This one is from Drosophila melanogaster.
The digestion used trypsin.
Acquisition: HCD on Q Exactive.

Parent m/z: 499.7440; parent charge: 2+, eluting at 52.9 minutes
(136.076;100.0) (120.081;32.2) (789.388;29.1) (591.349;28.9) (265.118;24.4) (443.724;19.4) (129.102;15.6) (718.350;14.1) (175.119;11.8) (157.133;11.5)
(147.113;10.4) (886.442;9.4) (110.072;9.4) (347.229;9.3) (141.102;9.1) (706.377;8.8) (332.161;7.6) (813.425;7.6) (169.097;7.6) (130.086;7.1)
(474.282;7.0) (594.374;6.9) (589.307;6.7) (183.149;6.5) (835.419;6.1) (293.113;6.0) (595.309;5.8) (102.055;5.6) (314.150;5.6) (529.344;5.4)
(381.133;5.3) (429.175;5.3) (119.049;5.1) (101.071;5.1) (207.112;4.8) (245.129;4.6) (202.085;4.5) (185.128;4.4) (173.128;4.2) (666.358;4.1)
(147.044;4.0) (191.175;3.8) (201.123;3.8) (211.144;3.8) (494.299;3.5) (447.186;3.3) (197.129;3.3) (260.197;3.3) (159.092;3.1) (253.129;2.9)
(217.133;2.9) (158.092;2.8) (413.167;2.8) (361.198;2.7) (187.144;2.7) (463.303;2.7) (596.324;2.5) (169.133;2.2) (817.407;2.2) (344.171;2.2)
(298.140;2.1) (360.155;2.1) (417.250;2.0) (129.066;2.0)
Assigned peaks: 147.113: y1, 260.197: y2, 347.229: y3, 494.299: y4, 591.349: y5, 706.377: y6, 835.419: y7, 293.113: b2, 129.102: y1-H2O, 130.086: y1-NH3, 817.407: y7-H2O, 265.118: a2, 173.128: int SI-CO, 201.123: int SI, 217.133: int PF-CO, 245.129: int PF, 314.150: int PFS-H2O, 332.161: int PFS, 360.155: int DPF, 447.186: int DPFS, 102.055: E immonium, 120.081: F immonium, 136.076: Y immonium
Top candidate: YEDPFSIK
Confidence: 99%
Monoisotopic mass: 997.4757 Da
Share of listed intensity explained: 54%
Cleavages seen: 7 of 7
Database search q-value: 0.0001
Protein: Epidermal growth factor receptor pathway substrate clone 15, isoform A (Eps-15, Q9W111)
Species: Drosophila melanogaster
Neutral mass: 997.473 Da
Order not fixed by the main ion series: none